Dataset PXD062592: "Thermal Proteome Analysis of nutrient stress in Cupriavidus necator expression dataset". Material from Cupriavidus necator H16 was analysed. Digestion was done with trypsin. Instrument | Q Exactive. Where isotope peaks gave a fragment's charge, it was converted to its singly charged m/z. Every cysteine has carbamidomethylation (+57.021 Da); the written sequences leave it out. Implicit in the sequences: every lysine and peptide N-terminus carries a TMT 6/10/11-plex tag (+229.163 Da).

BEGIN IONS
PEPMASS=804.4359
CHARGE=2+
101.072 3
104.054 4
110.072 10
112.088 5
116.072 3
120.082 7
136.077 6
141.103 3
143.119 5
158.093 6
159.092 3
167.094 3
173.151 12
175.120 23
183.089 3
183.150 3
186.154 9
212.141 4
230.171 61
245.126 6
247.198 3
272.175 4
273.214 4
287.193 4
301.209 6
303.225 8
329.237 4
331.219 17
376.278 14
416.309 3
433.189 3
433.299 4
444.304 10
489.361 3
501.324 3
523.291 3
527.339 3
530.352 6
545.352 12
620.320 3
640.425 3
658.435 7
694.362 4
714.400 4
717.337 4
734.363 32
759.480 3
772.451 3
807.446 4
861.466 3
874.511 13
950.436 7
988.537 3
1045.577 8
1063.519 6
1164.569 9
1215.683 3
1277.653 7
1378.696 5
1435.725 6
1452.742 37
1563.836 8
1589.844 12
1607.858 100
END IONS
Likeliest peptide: TLTITDNGIGMSR 99%
Theoretical neutral mass: 1606.8551 Da; Matched intensity: 62%; Bonds covered: 10 of 12; Source protein: Chaperone protein HtpG (htpG, Q0K8D7); Residues: 76-88; Observed mass: 1606.857 Da; Residues the ladder does not order: I9-G10, M11-S12
Identified fragments: 104.054 (imm M); 112.088 (imm R-NH3); 158.093 (y1-NH3); 175.120 (y1); 230.171 (cleaved tag); 245.126 (y2-NH3); 303.225 (a1); 331.219 (b1); 416.309 (a2); 433.189 (y4-NH3); 444.304 (b2); 527.339 (b3-H2O); 545.352 (b3); 620.320 (y6); 640.425 (b4-H2O); 658.435 (b4); 717.337 (y7-NH3); 734.363 (y7); 759.480 (b5); 874.511 (b6); 950.436 (y9); 1045.577 (b8); 1063.519 (y10); 1164.569 (y11); 1215.683 (b10); 1277.653 (y12); 1607.858 (precursor)